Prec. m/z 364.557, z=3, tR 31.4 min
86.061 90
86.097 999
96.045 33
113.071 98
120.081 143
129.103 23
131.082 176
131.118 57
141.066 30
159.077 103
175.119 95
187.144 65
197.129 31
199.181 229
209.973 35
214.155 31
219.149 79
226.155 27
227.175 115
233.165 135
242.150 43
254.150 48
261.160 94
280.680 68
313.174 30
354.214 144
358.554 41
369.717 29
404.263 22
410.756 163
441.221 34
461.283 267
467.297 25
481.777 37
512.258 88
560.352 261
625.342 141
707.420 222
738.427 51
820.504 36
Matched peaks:
175.12: y1
404.26: y3
461.28: y4
560.35: y5
280.68: y5++
707.42: y6
354.21: y6++
820.50: y7
410.76: y7++
467.30: y8++
159.08: b2
141.07: b2-H2O
254.15: b3-H2O
131.08: a2
358.55: p-H2O+++
199.18: int IL-CO
227.18: int IL
233.17: int LF-CO
261.16: int LF
86.10: imm(L/I)
120.08: imm(F)
Best hit: GTILFVGTKR - very strong
Molecular formula: C50H86N14O13 | Theoretical neutral mass: 1090.6499 Da | Matched intensity: 77% | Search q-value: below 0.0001 | Protein's organism: Cupriavidus necator | Residues whose order the peaks leave open: G1-T2, T8-K9
Likely also present: LQIILAHER (3+), giving b2 242.15, y3 441.22, y4 512.26, y5 625.34, y6 738.43

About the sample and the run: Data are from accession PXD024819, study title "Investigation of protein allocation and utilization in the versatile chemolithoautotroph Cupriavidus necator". The sample was taken from Cupriavidus necator H16. Sample details: strain: H16 (DSM 428); genome: GCA_000009285.2; material: whole cells; setting: chemostat steady state; medium: minimal medium, ammonium limitation (fructose carbon source); dilution rate: 0.20 per hour. Proteins were cut into peptides with trypsin. Instrument: Q Exactive HF (fragmentation by HCD).